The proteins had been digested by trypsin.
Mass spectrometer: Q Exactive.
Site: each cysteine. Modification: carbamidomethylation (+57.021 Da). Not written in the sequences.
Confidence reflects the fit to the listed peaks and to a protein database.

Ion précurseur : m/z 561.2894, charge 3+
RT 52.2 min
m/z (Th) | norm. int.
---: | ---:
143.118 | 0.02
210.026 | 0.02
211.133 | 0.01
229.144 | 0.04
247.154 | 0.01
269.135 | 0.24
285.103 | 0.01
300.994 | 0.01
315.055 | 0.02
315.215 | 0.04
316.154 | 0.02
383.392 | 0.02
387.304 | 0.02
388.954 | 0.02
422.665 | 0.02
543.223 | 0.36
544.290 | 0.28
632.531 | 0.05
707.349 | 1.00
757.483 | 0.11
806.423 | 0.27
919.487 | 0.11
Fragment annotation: y6 (707.349), y5 (544.290), y7 (806.423), y8 (919.487), a2 (143.118)
Hits:
1. GLETFSQLVYGNPTR | 90%
Modified residues: none | Theoretical neutral mass: 1680.8471 Da